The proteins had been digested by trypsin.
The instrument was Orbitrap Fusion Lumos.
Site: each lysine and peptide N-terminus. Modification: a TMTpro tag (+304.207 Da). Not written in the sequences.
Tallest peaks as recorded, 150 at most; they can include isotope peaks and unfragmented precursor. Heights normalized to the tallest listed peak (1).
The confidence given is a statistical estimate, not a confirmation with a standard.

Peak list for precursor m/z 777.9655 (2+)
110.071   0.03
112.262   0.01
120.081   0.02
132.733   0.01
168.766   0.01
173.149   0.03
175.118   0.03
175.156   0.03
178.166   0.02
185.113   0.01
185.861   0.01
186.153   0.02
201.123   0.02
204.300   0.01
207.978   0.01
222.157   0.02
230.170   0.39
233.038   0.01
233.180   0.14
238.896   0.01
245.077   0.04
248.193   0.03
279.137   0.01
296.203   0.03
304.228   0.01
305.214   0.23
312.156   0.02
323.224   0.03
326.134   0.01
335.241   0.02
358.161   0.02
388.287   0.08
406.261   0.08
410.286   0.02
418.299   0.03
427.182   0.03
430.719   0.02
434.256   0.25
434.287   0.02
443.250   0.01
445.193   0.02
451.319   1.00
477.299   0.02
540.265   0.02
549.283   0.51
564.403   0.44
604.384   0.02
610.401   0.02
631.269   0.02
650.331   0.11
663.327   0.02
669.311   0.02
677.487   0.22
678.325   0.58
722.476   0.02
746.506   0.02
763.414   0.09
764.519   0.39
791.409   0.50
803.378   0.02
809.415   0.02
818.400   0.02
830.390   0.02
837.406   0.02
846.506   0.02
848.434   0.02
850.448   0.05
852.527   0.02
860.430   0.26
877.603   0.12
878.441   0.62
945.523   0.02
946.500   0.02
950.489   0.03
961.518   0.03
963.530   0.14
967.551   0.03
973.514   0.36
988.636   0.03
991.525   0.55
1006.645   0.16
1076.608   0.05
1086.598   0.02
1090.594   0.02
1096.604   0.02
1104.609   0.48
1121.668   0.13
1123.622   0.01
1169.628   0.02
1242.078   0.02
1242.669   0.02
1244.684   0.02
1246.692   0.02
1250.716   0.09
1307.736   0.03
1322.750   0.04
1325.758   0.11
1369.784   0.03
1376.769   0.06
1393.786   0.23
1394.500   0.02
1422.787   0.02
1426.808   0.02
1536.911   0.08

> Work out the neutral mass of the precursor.
Evaluating 2 × (m/z − 1.00728) gives 1553.916 Da.

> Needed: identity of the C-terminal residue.
K, lysine.

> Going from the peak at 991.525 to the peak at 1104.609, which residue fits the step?
A residue mass of 113.084, that of leucine or isoleucine (L/I), matches the observed gap of 113.084.

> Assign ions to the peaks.
y_1 451.32, y_2 564.40, y_3 677.49, y_4 764.52, y_5 877.60, y_6 1006.65, y_7 1121.67, b_1 434.26, b_2 549.28, b_3 678.33, b_4 791.41, b_5 878.44, b_6 991.53, b_7 1104.61, y_4-H2O 746.51, y_6-H2O 988.64, b_5-H2O 860.43, b_6-H2O 973.51, b_7-H2O 1086.60, a_1 406.26, a_3 650.33, a_4 763.41, a_5 850.45, a_6 963.53, a_7 1076.61, LS internal 201.12, DE internal 245.08, DEL internal 358.16, ELSL internal 443.25, DELS internal 445.19, cleaved tag 305.21

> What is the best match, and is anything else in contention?
EDELSLIK
Confidence in the match: 99%

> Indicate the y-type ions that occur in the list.
y1, y2, y3, y4, y5, y6 and y7.

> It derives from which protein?
SH2/SH3 adapter protein Nck1 (Nck1, Q99M51), residues 122 to 129.

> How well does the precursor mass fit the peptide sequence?
The theoretical value, m/z 777.9654, yields a relative error of +0.2 ppm.